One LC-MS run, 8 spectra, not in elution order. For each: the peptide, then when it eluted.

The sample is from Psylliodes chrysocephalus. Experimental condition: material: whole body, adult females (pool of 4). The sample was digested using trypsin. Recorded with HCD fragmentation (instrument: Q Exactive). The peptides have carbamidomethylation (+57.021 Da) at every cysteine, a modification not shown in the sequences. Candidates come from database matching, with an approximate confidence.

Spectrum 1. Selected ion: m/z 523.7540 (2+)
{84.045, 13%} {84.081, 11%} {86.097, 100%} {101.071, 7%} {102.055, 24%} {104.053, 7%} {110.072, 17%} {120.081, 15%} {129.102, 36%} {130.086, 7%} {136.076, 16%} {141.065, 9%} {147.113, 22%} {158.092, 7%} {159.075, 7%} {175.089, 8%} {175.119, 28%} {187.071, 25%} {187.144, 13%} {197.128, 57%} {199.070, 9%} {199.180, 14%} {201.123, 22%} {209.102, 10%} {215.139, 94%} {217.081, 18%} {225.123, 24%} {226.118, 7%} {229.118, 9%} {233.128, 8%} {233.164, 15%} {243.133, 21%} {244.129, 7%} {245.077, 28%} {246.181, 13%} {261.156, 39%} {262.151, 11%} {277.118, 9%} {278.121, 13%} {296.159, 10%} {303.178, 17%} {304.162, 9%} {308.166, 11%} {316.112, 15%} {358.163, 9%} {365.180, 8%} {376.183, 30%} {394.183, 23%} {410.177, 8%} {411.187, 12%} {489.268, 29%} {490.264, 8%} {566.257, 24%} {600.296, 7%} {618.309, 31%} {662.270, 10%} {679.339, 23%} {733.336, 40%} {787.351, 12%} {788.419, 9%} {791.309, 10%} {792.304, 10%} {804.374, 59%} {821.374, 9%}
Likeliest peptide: ELADELDNK
Certainty: 99%
Explained peaks: 84.045 is E-H2O immonium | 84.081 is K-NH3 immonium | 86.097 is L/I immonium | 102.055 is a1 | 129.102 is y1-H2O | 130.086 is y1-NH3 | 147.113 is y1 | 159.075 is internal AD-CO | 187.071 is internal AD | 201.123 is internal LD-CO | 215.139 is a2 | 217.081 is internal DE-CO | 225.123 is b2-H2O | 229.118 is internal LD | 243.133 is b2 | 244.129 is y2-NH3 | 245.077 is internal DE | 261.156 is y2 | 296.159 is b3-H2O | 316.112 is internal ADE | 358.163 is y6-H2O^2+ | 376.183 is y3 | 411.187 is b4-H2O | 489.268 is y4 | 600.296 is y5-H2O | 618.309 is y5 | 733.336 is y6 | 787.351 is y7-NH3 | 804.374 is y7
Elution time: 23.0 minutes

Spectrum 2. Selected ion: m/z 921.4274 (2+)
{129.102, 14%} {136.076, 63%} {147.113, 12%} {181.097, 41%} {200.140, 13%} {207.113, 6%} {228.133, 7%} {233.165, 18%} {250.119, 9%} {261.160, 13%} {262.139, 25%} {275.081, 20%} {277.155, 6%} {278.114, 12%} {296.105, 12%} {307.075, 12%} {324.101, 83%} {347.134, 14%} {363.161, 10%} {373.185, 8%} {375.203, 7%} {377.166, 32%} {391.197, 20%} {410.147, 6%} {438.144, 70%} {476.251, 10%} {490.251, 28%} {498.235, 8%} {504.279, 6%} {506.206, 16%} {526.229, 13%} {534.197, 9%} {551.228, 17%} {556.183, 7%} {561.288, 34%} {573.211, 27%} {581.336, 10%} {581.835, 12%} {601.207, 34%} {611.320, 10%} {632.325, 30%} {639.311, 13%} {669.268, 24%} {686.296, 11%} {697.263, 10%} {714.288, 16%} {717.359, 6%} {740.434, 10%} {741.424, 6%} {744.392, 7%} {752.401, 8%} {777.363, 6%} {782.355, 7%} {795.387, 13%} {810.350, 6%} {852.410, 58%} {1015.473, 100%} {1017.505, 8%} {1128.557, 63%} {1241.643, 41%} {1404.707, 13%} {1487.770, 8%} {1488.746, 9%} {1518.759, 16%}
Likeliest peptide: YCNYLIYGYAAIDDK
Certainty: 99%
Explained peaks: 129.102 is y1-H2O | 136.076 is Y immonium | 147.113 is y1 | 250.119 is internal NY-CO | 262.139 is y2 | 275.081 is internal CN | 277.155 is internal YL | 278.114 is internal NY | 296.105 is a2 | 324.101 is b2 | 377.166 is y3 | 391.197 is internal NYL | 410.147 is a3 | 438.144 is b3 | 490.251 is y4 | 504.279 is internal NYLI | 551.228 is internal CNYL | 561.288 is y5 | 573.211 is a4 | 601.207 is b4 | 632.325 is y6 | 686.296 is a5 | 697.263 is b5-NH3 | 714.288 is b5 | 795.387 is y7 | 810.350 is b6-NH3 | 852.410 is y8 | 1015.473 is y9 | 1128.557 is y10 | 1241.643 is y11 | 1404.707 is y12 | 1518.759 is y13
Elution time: 61.3 minutes

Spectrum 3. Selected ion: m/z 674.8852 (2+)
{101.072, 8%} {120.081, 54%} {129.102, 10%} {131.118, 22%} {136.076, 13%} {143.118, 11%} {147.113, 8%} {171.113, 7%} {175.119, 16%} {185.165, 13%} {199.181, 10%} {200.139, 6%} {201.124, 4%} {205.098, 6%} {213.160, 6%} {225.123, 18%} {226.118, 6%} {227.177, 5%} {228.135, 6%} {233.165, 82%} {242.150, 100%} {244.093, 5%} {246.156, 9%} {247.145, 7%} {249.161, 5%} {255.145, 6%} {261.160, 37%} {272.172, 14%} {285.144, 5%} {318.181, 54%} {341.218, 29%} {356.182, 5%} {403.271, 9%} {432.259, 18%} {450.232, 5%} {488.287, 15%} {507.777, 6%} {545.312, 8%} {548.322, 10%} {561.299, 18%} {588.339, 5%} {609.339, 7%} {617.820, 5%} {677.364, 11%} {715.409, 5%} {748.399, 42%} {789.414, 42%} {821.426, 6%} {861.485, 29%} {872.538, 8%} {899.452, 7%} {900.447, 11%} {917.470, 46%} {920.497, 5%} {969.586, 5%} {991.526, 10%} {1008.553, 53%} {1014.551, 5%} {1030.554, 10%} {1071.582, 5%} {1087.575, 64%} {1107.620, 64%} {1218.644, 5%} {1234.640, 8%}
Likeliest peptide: IQVFIAEYLPR
Certainty: 99%
Explained peaks: 101.072 is Q immonium | 120.081 is F immonium | 136.076 is Y immonium | 175.119 is y1 | 200.139 is internal QV-CO | 225.123 is b2-NH3 | 228.135 is internal QV | 242.150 is b2 | 247.145 is internal VF | 255.145 is y2-NH3 | 272.172 is y2 | 341.218 is b3 | 488.287 is b4 | 545.312 is y9-H2O^2+ | 548.322 is y4 | 609.339 is y10-H2O^2+ | 677.364 is y5 | 748.399 is y6 | 861.485 is y7 | 991.526 is y8-NH3 | 1008.553 is y8 | 1107.620 is y9 | 1218.644 is y10-NH3
Probable second peptide in the scan: IFGLQDLESVAR, 2+, precursor 674.37. Ions: 246.156 is y2 | 261.160 is b2 | 318.181 is b3 | 432.259 is y4 | 561.299 is y5 | 789.414 is y7 | 917.470 is y8 | 1030.554 is y9 | 1087.575 is y10 | 1234.640 is y11
Elution time: 67.2 minutes

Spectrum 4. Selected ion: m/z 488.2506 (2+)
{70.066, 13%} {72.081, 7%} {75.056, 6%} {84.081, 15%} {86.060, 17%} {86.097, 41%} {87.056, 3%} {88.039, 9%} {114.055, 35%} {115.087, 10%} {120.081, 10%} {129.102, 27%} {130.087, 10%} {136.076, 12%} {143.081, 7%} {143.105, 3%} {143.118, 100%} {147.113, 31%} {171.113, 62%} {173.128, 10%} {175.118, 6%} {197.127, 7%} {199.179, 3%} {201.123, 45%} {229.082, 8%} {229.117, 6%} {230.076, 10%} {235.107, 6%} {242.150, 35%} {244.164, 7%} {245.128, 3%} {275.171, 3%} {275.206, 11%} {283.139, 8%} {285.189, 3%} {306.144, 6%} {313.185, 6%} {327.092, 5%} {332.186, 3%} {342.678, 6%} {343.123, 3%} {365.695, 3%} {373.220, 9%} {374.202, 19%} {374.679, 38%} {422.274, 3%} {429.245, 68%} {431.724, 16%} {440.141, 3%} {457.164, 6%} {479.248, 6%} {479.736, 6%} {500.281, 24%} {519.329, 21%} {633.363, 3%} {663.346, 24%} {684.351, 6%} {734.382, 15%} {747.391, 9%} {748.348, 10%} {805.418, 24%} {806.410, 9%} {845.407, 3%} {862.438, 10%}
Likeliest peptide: [Acetyl]-ADNNPFKK
Certainty: 99%
Explained peaks: 70.066 is P immonium | 84.081 is K-NH3 immonium | 86.060 is a1 | 87.056 is N immonium | 88.039 is D immonium | 114.055 is b1 | 120.081 is F immonium | 129.102 is y1-H2O | 130.087 is y1-NH3 | 147.113 is y1 | 229.082 is b2 | 275.206 is y2 | 343.123 is b3 | 365.695 is y6-NH3^2+ | 373.220 is internal PFK | 422.274 is y3 | 431.724 is y7^2+ | 440.141 is b4-NH3 | 457.164 is b4 | 479.248 is precursor-H2O^2+ | 479.736 is precursor-NH3^2+ | 519.329 is y4 | 633.363 is y5 | 845.407 is y7-NH3 | 862.438 is y7
Elution time: 20.6 minutes

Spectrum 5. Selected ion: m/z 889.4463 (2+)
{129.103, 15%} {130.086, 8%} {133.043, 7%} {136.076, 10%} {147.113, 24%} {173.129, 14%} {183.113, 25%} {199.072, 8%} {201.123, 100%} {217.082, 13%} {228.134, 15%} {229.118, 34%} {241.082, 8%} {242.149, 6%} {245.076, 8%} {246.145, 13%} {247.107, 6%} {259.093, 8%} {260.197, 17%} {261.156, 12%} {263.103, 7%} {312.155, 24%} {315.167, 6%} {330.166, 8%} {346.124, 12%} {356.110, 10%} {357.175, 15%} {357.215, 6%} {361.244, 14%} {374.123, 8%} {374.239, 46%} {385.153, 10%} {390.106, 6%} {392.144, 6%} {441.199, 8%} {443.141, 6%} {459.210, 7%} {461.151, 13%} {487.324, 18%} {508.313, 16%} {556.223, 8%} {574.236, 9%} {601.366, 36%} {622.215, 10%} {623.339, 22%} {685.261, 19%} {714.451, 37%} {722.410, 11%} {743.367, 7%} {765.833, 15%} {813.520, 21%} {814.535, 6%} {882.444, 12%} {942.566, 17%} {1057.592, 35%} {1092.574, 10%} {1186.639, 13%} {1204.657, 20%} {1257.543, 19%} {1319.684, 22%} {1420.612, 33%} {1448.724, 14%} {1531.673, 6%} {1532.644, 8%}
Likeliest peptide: LSEEDFDEVLNINLK
Certainty: 99%
Explained peaks: 129.103 is y1-H2O | 130.086 is y1-NH3 | 147.113 is y1 | 173.129 is a2 | 183.113 is b2-H2O | 199.072 is internal SE-H2O | 201.123 is b2 | 217.082 is internal SE | 228.134 is internal LN | 229.118 is internal EV | 241.082 is internal EE-H2O | 245.076 is internal ED | 259.093 is internal EE | 260.197 is y2 | 263.103 is internal DF | 312.155 is b3-H2O | 330.166 is b3 | 346.124 is internal SEE | 357.215 is y3-NH3 | 374.239 is y3 | 392.144 is internal EDF | 441.199 is b4-H2O | 459.210 is b4 | 461.151 is internal SEED | 487.324 is y4 | 556.223 is b5-H2O | 574.236 is b5 | 601.366 is y5 | 714.451 is y6 | 813.520 is y7 | 942.566 is y8 | 1057.592 is y9 | 1186.639 is y10-H2O | 1204.657 is y10 | 1319.684 is y11 | 1448.724 is y12
Elution time: 74.3 minutes

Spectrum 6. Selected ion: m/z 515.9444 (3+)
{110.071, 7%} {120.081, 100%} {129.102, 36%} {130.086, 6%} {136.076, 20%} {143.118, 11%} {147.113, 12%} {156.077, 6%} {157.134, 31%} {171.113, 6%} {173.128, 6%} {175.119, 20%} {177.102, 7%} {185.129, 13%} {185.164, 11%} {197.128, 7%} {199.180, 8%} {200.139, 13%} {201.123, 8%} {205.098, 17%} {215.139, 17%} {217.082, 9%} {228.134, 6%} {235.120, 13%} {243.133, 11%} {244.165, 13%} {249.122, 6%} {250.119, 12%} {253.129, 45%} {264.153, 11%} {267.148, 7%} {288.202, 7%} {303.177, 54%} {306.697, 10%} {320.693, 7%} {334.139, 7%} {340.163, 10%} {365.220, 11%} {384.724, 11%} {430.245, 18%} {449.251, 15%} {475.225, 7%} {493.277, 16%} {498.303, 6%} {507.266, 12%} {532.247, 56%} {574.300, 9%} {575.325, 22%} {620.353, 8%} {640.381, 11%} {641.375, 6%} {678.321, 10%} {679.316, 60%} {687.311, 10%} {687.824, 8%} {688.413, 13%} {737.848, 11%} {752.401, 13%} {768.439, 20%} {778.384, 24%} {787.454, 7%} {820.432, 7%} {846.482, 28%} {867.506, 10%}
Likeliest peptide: KFPGPLQVFGGDQR
Certainty: 99%
Explained peaks: 120.081 is F immonium | 175.119 is y1 | 177.102 is internal FG-CO | 200.139 is internal QV-CO | 205.098 is internal FG | 228.134 is internal QV | 264.153 is b5^2+ | 303.177 is y2 | 320.693 is b6^2+ | 340.163 is y6^2+ | 365.220 is internal PGPL | 384.724 is b7^2+ | 430.245 is b4 | 475.225 is y4 | 493.277 is internal PGPLQ | 532.247 is y5 | 640.381 is b6 | 679.316 is y6 | 768.439 is b7 | 778.384 is y7 | 867.506 is b8
Elution time: 44.6 minutes

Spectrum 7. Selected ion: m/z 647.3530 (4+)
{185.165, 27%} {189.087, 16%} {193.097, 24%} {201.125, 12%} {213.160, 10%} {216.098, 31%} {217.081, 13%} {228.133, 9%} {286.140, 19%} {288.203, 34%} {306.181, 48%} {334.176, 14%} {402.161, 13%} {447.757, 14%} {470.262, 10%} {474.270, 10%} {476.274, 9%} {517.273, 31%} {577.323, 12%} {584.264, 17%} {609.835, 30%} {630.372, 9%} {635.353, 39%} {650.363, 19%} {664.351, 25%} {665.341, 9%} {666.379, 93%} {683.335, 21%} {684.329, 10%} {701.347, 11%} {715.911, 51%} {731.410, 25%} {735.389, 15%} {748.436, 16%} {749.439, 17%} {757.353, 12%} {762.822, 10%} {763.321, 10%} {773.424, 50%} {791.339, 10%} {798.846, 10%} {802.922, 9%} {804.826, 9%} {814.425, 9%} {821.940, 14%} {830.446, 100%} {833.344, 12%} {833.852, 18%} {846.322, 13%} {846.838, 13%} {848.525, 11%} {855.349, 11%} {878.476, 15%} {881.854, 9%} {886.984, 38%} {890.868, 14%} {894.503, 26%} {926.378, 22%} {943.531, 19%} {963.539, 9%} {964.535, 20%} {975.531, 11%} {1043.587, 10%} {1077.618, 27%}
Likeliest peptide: SENAVTVLLNDVISRPLDVNYVR
Certainty: 99%
Explained peaks: 185.165 is internal VL-CO | 189.087 is a2 | 201.125 is internal VT | 213.160 is internal VL | 217.081 is b2 | 228.133 is internal LN | 402.161 is b4 | 584.264 is b6-H2O | 609.835 is y10^2+ | 650.363 is y5 | 666.379 is y11^2+ | 683.335 is b7-H2O | 701.347 is b7 | 715.911 is y12^2+ | 773.424 is y13^2+ | 814.425 is b8 | 821.940 is y14-NH3^2+ | 830.446 is y14^2+ | 878.476 is y7 | 886.984 is y15^2+ | 943.531 is y16^2+ | 975.531 is y8 | 1043.587 is y18^2+
Elution time: 79.7 minutes

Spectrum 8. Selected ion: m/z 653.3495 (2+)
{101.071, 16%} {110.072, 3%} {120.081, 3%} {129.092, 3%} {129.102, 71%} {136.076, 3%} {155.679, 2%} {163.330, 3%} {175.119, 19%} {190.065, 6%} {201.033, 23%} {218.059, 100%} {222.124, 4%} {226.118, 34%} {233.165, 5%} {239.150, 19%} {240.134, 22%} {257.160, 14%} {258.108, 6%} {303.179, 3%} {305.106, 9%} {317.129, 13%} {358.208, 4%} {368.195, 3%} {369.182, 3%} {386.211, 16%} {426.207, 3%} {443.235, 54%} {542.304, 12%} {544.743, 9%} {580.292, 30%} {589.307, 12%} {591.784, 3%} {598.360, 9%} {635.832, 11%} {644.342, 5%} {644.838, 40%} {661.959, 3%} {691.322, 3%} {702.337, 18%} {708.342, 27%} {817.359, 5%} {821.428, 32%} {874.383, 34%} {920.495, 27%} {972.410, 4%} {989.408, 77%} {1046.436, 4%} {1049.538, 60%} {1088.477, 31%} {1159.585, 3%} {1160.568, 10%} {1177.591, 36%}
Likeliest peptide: KQEVLQNYQR
Certainty: 99%
Explained peaks: 101.071 is Q immonium | 136.076 is Y immonium | 175.119 is y1 | 239.150 is b2-H2O | 240.134 is b2-NH3 | 257.160 is b2 | 303.179 is y2 | 358.208 is a3 | 368.195 is b3-H2O | 589.307 is y9^2+ | 598.360 is b5 | 644.342 is precursor-H2O^2+ | 644.838 is precursor-NH3^2+ | 691.322 is y5-NH3 | 708.342 is y5 | 821.428 is y6 | 920.495 is y7 | 1049.538 is y8 | 1159.585 is y9-H2O | 1160.568 is y9-NH3 | 1177.591 is y9
Elution time: 16.2 minutes